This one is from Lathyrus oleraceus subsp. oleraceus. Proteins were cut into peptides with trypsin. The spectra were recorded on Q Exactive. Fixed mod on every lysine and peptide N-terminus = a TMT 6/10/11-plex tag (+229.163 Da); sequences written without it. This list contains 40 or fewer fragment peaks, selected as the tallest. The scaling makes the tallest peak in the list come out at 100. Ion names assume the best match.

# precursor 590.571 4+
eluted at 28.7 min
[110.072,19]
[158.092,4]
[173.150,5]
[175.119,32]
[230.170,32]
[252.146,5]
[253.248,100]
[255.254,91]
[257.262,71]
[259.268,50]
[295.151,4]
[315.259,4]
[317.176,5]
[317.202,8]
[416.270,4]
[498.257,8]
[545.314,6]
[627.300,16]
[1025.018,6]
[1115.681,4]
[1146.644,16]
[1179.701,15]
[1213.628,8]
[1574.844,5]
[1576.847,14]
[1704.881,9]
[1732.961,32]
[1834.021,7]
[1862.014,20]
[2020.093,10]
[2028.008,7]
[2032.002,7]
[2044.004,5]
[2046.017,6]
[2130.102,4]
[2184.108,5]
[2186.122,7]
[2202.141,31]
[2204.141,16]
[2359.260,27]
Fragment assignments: 110.072 is immonium H; 158.092 is y1-NH3; 175.119 is y1; 230.170 is intact tag; 295.151 is y2-NH3; 317.202 is b1; 416.270 is b2; 498.257 is y3; 545.314 is b3; 627.300 is y4; 1146.644 is b6; 1213.628 is y7; 1732.961 is b9; 1834.021 is a10; 1862.014 is b10; 2359.260 is parent
Call: SVEKEDKNDEWHR (prob. 0.99)
Chemical formula: C94[13C]12H166N25[15N]3O32
Matched intensity: 34%
Backbone bonds with an ion: 7 of 12
Measured neutral mass: 2358.255 Da